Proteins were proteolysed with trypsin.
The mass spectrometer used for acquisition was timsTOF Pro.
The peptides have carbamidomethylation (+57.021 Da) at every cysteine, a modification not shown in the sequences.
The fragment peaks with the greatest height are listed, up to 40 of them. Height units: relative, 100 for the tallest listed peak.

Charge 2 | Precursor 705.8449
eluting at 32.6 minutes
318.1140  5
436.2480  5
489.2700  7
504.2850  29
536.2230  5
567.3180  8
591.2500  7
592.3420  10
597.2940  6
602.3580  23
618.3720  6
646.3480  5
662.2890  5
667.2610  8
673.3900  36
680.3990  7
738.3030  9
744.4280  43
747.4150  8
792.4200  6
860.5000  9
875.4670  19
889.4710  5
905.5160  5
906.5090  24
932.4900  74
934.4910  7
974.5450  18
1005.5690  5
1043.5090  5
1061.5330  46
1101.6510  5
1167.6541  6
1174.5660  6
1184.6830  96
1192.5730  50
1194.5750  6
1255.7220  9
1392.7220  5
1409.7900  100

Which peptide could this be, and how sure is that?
{"AFMEGMAALNDIK": "almost certain"}

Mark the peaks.
489.2700: y(4)
602.3580: y(5)
673.3900: y(6)
744.4280: y(7)
875.4670: y(8)
932.4900: y(9)
1061.5330: y(10)
1192.5730: y(11)
536.2230: b(5)
667.2610: b(6)
738.3030: b(7)
1174.5660: y(11)-H2O
318.1140: MEG internal

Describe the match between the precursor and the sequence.
The computed m/z is 705.8414; the error is therefore +4.9 ppm.

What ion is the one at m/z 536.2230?
The identity of the m/z 536.2230 peak is b(5): the first 5 residues (AFMEG), charge 1+.

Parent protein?
Major extracellular endoglucanase (AM587_10010984, A0A0W8C5U1), residues 1136 to 1148 (shared; other genes: 1).

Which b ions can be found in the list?
b5, b6 and b7.